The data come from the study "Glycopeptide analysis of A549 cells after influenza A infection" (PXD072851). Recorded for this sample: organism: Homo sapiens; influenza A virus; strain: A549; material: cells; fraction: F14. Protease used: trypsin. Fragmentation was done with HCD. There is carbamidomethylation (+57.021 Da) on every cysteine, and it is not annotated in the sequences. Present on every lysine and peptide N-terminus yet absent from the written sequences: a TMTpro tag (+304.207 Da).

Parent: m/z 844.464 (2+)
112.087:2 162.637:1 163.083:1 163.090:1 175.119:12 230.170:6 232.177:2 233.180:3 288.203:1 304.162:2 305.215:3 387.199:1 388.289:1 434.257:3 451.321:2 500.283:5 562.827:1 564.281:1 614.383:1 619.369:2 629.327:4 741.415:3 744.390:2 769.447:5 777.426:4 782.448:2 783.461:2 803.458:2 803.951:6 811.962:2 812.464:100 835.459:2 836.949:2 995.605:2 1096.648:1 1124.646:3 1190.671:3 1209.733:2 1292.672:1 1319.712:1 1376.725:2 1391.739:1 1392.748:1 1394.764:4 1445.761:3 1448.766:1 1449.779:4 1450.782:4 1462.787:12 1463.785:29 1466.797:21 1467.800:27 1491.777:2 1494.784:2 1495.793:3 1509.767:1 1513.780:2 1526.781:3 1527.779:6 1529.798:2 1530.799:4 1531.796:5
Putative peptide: EKEELM[+15.9949]ER, strong
Share of listed intensity explained: 45%
Bond coverage: 6 of 7
Observed mass: 1686.913 Da
Order taken from the database: K2-E3
Peak identities:
ion	m/z
prec-64^2+	812.464
y1	175.119
y4-64	500.283
y5-64	629.327
whole tag	305.215
y7-64	1190.671
b1	434.257
b4	1124.646
b7-18	1495.793
y2	304.162
b3	995.605
prec-18^2+	835.459
b5^2+	619.369
imm(R-17)	112.087
a4	1096.648
b4^2+	562.827
y4	564.281
y3-64	387.199